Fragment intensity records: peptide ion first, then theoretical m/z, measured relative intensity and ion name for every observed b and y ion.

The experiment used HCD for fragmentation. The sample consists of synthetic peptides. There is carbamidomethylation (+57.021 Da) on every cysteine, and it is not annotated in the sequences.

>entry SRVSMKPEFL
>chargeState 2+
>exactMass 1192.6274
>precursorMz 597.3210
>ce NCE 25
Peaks
[132.102, 7.4] [y1]  [244.140, 5.7] [b2]  [279.170, 24.6] [y2]  [343.209, 2.2] [b3]  [393.718, 7.1] [b7(2+)]
[430.241, 4.3] [b4]  [458.239, 32.5] [b8(2+)]  [505.266, 57.3] [y4]  [531.774, 92.0] [b9(2+)]  [561.281, 20.1] [b5]
[633.361, 5.0] [y5]  [689.376, 100.0] [b6]  [915.472, 25.0] [b8]  [950.502, 4.4] [y8]

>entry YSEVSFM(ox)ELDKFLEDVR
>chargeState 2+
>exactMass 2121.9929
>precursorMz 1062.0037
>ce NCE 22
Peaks
[175.119, 8.0] [y1]  [251.103, 1.7] [b2]  [274.187, 100.0] [y2]  [380.145, 4.9] [b3]  [389.214, 13.5] [y3]
[479.214, 2.9] [b4]  [518.257, 4.5] [y4]  [631.341, 6.5] [y5]  [632.333, 2.1] [y10(2+)]  [705.850, 2.7] [y11(2+)]
[713.314, 1.6] [b6]  [778.409, 9.1] [y6]  [779.385, 6.1] [y12(2+)]  [822.901, 13.2] [y13(2+)]  [860.349, 2.4] [b7]
[872.435, 10.4] [y14(2+)]  [906.504, 37.2] [y7]  [936.956, 4.5] [y15(2+)]  [980.472, 1.9] [y16(2+)]  [989.392, 2.8] [b8]
[1021.531, 11.7] [y8]  [1102.476, 4.0] [b9]  [1134.615, 4.1] [y9]  [1217.503, 22.5] [b10]  [1263.658, 6.3] [y10]
[1410.693, 3.9] [y11]  [1557.762, 2.2] [y12]  [1644.794, 4.2] [y13]  [1734.793, 2.3] [b14]  [1849.820, 24.9] [b15]

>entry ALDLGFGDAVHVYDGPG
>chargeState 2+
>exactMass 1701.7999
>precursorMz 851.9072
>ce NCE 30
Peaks
[173.092, 44.0] [y2]  [185.128, 24.7] [b2]  [230.114, 23.4] [y3]  [300.155, 100.0] [b3]  [345.140, 4.6] [y4]
[413.239, 4.2] [b4]  [470.261, 9.3] [b5]  [508.204, 4.6] [y5]  [607.272, 2.7] [y6]  [617.329, 2.6] [b6]
[744.331, 23.2] [y7]  [789.378, 2.0] [b8]  [843.400, 6.8] [y8]  [860.415, 1.7] [b9]  [914.437, 9.3] [y9]
[959.483, 1.8] [b10]  [1029.464, 5.2] [y10]  [1086.485, 27.5] [y11]  [1096.542, 6.0] [b11]  [1195.611, 4.6] [b12]
[1233.553, 13.8] [y12]  [1290.575, 33.0] [y13]  [1358.674, 3.5] [b13]  [1403.659, 5.2] [y14]  [1473.701, 5.1] [b14]
[1518.686, 6.0] [y15]  [1530.722, 3.7] [b15]

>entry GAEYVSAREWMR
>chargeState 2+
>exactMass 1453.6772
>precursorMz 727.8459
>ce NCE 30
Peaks
[129.066, 13.2] [b2]  [175.119, 73.5] [y1]  [258.108, 36.9] [b3]  [421.172, 10.0] [b4]  [492.239, 46.1] [y3]
[599.295, 100.0] [y9(2+)]  [663.817, 9.6] [y10(2+)]  [935.452, 16.0] [y7]  [963.453, 15.7] [b9]  [1280.573, 30.2] [b11]

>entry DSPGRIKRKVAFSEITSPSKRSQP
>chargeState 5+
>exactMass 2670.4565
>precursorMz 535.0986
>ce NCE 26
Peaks
[116.071, 100.0] [y1]  [203.066, 34.4] [b2]  [400.225, 50.6] [y7(2+)]  [443.741, 30.5] [y8(2+)]  [452.602, 26.3] [b12(3+)]
[481.612, 33.7] [b13(3+)]  [488.588, 12.3] [y13(3+)]  [494.265, 89.4] [y9(2+)]  [524.627, 78.2] [b14(3+)]  [550.807, 86.7] [y10(2+)]
[562.321, 36.8] [b15(3+)]  [596.004, 14.0] [b16(3+)]  [615.328, 56.1] [y11(2+)]  [658.844, 70.2] [y12(2+)]  [732.378, 12.9] [y13(2+)]
[786.436, 30.4] [b14(2+)]  [799.442, 22.2] [y7]

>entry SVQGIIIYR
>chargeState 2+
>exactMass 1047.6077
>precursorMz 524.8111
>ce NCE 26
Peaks
[175.119, 5.8] [y1]  [187.108, 46.7] [b2]  [282.679, 2.1] [y4(2+)]  [315.166, 22.0] [b3]  [338.182, 24.7] [y2]
[339.221, 0.8] [y5(2+)]  [372.188, 17.1] [b4]  [431.761, 57.2] [y7(2+)]  [451.266, 37.8] [y3]  [481.295, 2.9] [y8(2+)]
[485.272, 8.9] [b5]  [564.350, 64.2] [y4]  [598.356, 3.0] [b6]  [677.434, 15.1] [y5]  [711.440, 0.6] [b7]
[734.456, 100.0] [y6]  [862.515, 79.2] [y7]

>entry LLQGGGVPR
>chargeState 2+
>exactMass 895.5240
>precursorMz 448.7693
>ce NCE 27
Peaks
[175.119, 1.9] [y1]  [214.634, 0.2] [y4(2+)]  [227.175, 31.9] [b2]  [243.145, 3.9] [y5(2+)]  [271.656, 1.1] [y6(2+)]
[272.172, 40.2] [y2]  [335.685, 24.8] [y7(2+)]  [355.234, 8.3] [b3]  [371.240, 2.8] [y3]  [392.227, 9.4] [y8(2+)]
[412.255, 1.3] [b4]  [428.262, 5.7] [y4]  [469.277, 0.2] [b5]  [485.283, 15.3] [y5]  [526.298, 0.4] [b6]
[542.305, 100.0] [y6]  [625.367, 0.3] [b7]  [670.363, 86.0] [y7]  [783.447, 6.2] [y8]

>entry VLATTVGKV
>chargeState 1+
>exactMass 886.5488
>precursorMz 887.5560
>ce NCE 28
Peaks
[213.160, 38.2] [b2]  [246.181, 24.6] [y2]  [284.197, 33.1] [b3]  [303.203, 83.7] [y3]  [385.245, 31.1] [b4]
[402.271, 93.5] [y4]  [486.292, 85.7] [b5]  [503.319, 88.6] [y5]  [585.361, 59.8] [b6]  [604.366, 100.0] [y6]
[642.382, 25.1] [b7]  [675.404, 77.6] [y7]  [770.477, 65.3] [b8]  [788.488, 57.4] [y8]

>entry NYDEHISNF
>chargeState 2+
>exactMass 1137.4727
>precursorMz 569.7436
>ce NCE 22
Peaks
[166.086, 36.8] [y1]  [278.114, 39.2] [b2]  [280.129, 19.3] [y2]  [367.161, 7.7] [y3]  [393.140, 3.7] [b3]
[430.183, 1.7] [b7(2+)]  [480.245, 2.3] [y4]  [487.204, 14.7] [b8(2+)]  [512.722, 16.0] [y8(2+)]  [617.304, 4.8] [y5]
[659.242, 7.1] [b5]  [746.347, 9.4] [y6]  [772.326, 16.2] [b6]  [859.358, 27.6] [b7]  [861.374, 100.0] [y7]
[973.401, 28.6] [b8]  [1024.437, 11.0] [y8]

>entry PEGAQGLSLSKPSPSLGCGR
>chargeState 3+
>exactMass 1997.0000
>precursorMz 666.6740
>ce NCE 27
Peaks
[175.119, 1.3] [y1]  [227.103, 43.1] [b2]  [232.140, 0.7] [y2]  [284.124, 13.0] [b3]  [355.161, 22.2] [b4]
[373.684, 25.6] [y7(2+)]  [392.171, 0.8] [y3]  [417.200, 2.6] [y8(2+)]  [449.193, 8.9] [y4]  [465.727, 47.3] [y9(2+)]
[483.220, 18.4] [b5]  [529.774, 11.7] [y10(2+)]  [534.788, 2.2] [b11(2+)]  [540.241, 5.1] [b6]  [562.277, 3.2] [y5]
[573.290, 8.9] [y11(2+)]  [583.314, 5.4] [b12(2+)]  [626.830, 4.1] [b13(2+)]  [629.832, 6.2] [y12(2+)]  [649.309, 5.3] [y6]
[653.325, 16.4] [b7]  [673.348, 25.8] [y13(2+)]  [729.890, 9.4] [y14(2+)]  [740.357, 9.8] [b8]  [746.361, 37.4] [y7]
[758.401, 38.5] [y15(2+)]  [775.415, 0.9] [b16(2+)]  [822.430, 21.7] [y16(2+)]  [833.393, 11.5] [y8]  [853.441, 10.5] [b9]
[857.949, 8.5] [y17(2+)]  [886.460, 82.6] [y18(2+)]  [912.451, 3.0] [b19(2+)]  [930.446, 100.0] [y9]  [940.473, 15.4] [b10]
[950.981, 28.7] [y19(2+)]  [1058.541, 3.3] [y10]  [1068.568, 12.0] [b11]  [1145.573, 4.7] [y11]  [1252.653, 1.0] [b13]
[1345.689, 1.2] [y13]

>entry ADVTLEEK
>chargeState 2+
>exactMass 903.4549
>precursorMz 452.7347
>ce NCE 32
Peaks
[147.113, 10.1] [y1]  [187.071, 35.5] [b2]  [276.155, 35.8] [y2]  [286.140, 4.8] [b3]  [310.169, 0.5] [y5(2+)]
[359.703, 2.1] [y6(2+)]  [387.187, 36.2] [b4]  [405.198, 20.3] [y3]  [500.271, 1.6] [b5]  [518.282, 39.2] [y4]
[619.330, 100.0] [y5]  [629.314, 3.0] [b6]  [718.398, 50.8] [y6]  [833.425, 24.0] [y7]

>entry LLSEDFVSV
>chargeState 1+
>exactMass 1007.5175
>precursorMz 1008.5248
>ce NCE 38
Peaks
[118.086, 3.2] [y1]  [205.118, 19.4] [y2]  [227.175, 100.0] [b2]  [314.207, 31.1] [b3]  [443.250, 10.6] [b4]
[558.277, 18.5] [b5]

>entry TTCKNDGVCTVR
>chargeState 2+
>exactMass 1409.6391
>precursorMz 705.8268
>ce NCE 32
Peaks
[175.119, 14.8] [y1]  [203.103, 14.2] [b2]  [524.764, 15.3] [y9(2+)]  [535.266, 20.9] [y4]  [604.779, 50.4] [y10(2+)]
[605.271, 42.6] [b5]  [655.303, 35.4] [y11(2+)]  [691.356, 49.3] [y6]  [806.383, 25.7] [y7]  [920.425, 100.0] [y8]
[1048.520, 41.3] [y9]  [1208.551, 23.1] [y10]

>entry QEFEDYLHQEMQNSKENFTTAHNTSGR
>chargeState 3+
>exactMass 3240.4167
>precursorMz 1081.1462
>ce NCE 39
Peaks
[175.119, 75.0] [y1]  [232.140, 18.1] [y2]  [258.108, 53.5] [b2]  [319.172, 22.2] [y3]  [420.220, 44.1] [y4]
[422.207, 18.7] [y8(2+)]  [534.263, 71.0] [y5]  [671.322, 100.0] [y6]  [742.359, 66.6] [y7]  [843.407, 67.7] [y8]
[944.454, 70.4] [y9]  [1091.523, 66.7] [y10]  [1205.566, 60.6] [y11]  [1334.608, 44.9] [y12]  [1549.735, 19.5] [y14]